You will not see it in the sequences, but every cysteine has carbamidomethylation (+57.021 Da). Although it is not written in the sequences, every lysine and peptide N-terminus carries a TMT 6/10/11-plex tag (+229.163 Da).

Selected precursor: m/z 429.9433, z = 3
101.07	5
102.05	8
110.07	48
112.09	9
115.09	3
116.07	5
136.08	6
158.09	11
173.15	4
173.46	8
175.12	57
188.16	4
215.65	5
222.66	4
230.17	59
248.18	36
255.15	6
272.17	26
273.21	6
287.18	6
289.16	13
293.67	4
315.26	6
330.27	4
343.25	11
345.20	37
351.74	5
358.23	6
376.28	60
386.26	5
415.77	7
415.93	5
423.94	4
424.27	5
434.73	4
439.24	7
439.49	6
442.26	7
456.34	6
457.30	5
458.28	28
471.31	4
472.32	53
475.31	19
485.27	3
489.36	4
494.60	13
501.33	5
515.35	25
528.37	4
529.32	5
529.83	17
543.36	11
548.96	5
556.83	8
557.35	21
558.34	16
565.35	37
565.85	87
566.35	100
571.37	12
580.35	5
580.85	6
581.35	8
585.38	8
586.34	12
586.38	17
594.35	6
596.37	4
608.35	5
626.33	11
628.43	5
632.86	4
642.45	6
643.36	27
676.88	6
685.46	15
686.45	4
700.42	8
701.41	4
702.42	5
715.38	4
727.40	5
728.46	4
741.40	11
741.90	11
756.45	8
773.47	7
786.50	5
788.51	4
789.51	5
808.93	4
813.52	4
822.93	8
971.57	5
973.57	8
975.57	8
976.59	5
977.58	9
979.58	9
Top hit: DIQGLKR
Estimated probability: 0.99
Modified residues: only the fixed ones
Formula: C51[13C]8H104N14[15N]2O15
Calculated mass: 1286.8076 Da
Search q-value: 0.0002
Source protein: Cilia- and flagella-associated protein 57 (CFAP57, Q96MR6)
Position in protein: 937-943
Taxon: Homo sapiens
Measured neutral mass: 1286.808 Da
Peak labels: 175.12 -> y1 | 351.74 -> y4++ | 415.77 -> y5++ | 472.32 -> y6++ | 345.20 -> b1 | 458.28 -> b2 | 586.34 -> b3 | 643.36 -> b4 | 756.45 -> b5 | 557.35 -> b6++ | 158.09 -> y1-NH3 | 515.35 -> y2-NH3 | 628.43 -> y3-NH3 | 685.46 -> y4-NH3 | 813.52 -> y5-NH3 | 626.33 -> b4-NH3 | 558.34 -> a3 | 728.46 -> a5 | 423.94 -> precursor-H2O+++ | 528.37 -> int. GLK | 101.07 -> Q immonium | 112.09 -> R-NH3 immonium | 230.17 -> tag ion | 424.27 -> precursor-H2O+++ isotope

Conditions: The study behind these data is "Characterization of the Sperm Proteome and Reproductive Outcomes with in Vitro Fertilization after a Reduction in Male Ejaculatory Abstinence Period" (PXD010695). The biological source of the sample is Homo sapiens. The study asks why semen from a short ejaculatory abstinence gives better sperm quality and IVF outcomes. Normal men gave a semen sample after 3–7 days of abstinence and a second one after 1–3 hours, and sperm proteomes and protein lysine modifications were compared between the two abstinence periods. Conditions of this sample: material: sperm from semen; clinical group: normal. Digestion protease: trypsin. Acquisition details: instrument Orbitrap Fusion, fragmentation HCD.